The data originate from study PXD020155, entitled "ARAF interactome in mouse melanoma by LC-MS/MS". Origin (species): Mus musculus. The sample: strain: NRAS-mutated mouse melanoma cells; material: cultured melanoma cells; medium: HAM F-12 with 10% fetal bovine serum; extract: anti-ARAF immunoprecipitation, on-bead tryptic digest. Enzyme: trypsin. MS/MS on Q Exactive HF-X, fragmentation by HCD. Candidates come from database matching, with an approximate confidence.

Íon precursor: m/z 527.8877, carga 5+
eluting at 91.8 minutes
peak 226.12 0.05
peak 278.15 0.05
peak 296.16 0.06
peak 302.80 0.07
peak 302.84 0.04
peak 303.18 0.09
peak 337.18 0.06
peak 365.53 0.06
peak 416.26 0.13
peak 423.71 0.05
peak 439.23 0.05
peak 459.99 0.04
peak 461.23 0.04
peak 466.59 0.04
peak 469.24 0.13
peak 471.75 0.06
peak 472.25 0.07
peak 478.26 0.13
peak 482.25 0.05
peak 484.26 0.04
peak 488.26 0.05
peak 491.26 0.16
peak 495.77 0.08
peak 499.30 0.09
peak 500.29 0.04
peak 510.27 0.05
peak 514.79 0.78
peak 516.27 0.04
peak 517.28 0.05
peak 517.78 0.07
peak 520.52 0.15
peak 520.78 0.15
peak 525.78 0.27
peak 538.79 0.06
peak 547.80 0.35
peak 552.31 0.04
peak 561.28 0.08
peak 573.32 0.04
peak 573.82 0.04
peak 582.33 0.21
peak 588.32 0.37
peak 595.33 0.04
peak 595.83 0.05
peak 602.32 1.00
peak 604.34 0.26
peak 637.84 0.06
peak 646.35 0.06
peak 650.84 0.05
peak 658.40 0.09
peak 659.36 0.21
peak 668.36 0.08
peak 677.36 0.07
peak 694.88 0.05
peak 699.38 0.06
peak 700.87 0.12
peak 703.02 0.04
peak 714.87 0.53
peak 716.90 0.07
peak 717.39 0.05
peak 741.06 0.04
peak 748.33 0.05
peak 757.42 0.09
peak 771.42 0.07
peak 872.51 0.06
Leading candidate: unknown
Neutral mass: 2634.402 Da